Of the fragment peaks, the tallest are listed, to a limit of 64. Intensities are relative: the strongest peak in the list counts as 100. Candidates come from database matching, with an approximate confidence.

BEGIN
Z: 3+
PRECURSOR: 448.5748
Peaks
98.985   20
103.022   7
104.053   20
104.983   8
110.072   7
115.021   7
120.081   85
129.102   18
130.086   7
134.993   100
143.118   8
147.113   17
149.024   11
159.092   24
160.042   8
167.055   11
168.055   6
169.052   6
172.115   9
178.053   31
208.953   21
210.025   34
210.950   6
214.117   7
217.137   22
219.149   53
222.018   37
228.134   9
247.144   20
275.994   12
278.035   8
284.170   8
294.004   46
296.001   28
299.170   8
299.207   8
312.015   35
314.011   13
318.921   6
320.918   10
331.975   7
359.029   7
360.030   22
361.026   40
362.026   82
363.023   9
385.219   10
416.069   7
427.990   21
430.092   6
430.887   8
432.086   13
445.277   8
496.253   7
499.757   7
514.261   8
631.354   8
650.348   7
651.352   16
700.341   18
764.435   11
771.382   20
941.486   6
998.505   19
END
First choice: VFVGGLAWETHK - near certain, 99%
Elemental formula: C64H94N16O16
Calculated monoisotopic mass: 1342.7034 Da
Precursor mass error: -0.6 ppm
Intensity explained: 31%
Bonds covered: 9 of 11
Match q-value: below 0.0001
Stretches of unproven order: V1-F2, G5-L6
Assignments: 147.113 y1 | 284.170 y2 | 385.219 y3 | 514.261 y4 | 700.341 y5 | 771.382 y6 | 941.486 y8 | 998.505 y9 | 499.757 y9(2+) | 247.144 b2 | 129.102 y1-H2O | 130.086 y1-NH3 | 496.253 y4-H2O | 219.149 a2 | 214.117 int VGG | 228.134 int GGL | 299.170 int GGLA | 110.072 H immonium | 120.081 F immonium | 159.092 W immonium

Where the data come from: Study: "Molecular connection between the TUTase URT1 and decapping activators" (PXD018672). organism=Arabidopsis thaliana. Enzyme: trypsin.